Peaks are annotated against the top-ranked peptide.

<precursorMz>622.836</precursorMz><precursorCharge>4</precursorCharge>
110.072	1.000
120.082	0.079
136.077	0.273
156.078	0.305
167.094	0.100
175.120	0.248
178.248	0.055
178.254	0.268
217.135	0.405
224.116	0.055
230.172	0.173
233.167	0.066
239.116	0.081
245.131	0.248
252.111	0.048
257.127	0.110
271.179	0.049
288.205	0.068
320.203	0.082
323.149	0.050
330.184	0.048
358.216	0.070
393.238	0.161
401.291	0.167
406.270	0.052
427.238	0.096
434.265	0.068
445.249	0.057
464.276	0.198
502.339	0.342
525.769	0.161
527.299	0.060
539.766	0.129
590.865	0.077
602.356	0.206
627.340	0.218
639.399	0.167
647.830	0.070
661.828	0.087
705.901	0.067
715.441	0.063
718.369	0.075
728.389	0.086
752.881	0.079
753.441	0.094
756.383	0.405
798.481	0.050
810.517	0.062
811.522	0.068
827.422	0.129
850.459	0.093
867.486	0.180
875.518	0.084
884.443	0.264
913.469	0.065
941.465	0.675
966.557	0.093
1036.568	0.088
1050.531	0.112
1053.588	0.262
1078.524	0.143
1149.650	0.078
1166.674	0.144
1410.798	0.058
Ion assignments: y1 (175.12), y2 (288.21), y3 (401.29), y4 (502.34), y5 (639.40), y5 2+ (320.20), y6 (753.44), y7 (867.49), y8 (966.56), y9 (1053.59), y9 2+ (527.30), y10 (1166.67), y12 (1410.80), y12 2+ (705.90), b1 (393.24), b2 (464.28), b3 (627.34), b4 (756.38), b5 (827.42), b6 (884.44), b7 (941.47), b8 (1078.52), b8 2+ (539.77), b10 2+ (661.83), b11 2+ (718.37), y2-NH3 (271.18), y7-NH3 (850.46), y9-NH3 (1036.57), y10-NH3 (1149.65), b12-H2O 2+ (752.88), a4 (728.39), a7 (913.47), a8 (1050.53), internal PF-CO (217.14), internal NH-CO (224.12), internal HT (239.12), internal PF (245.13), internal NH (252.11), internal AGGH (323.15), internal PFL (358.22), internal PFLS (445.25), imm(H) (110.07), imm(F) (120.08), imm(Y) (136.08), whole tag (230.17)
Call: [TMT6plex]-YAYEAGGHPFLSVNNHTLLR 99%
Calculated monoisotopic mass: 2487.2862 Da; Source protein: Putative aminopeptidase (Dhaf_2391, B8FTI6); Neutral mass: 2487.315 Da

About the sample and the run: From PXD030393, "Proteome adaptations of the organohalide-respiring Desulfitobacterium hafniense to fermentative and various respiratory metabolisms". The sample derives from Desulfitobacterium hafniense DCB-2. The sample: strain: DCB-2; material: cells; extract: OFF-Gel peptide fraction; fraction: 10. The digesting enzyme was trypsin. Instrument: Orbitrap Fusion Lumos (fragmentation by HCD).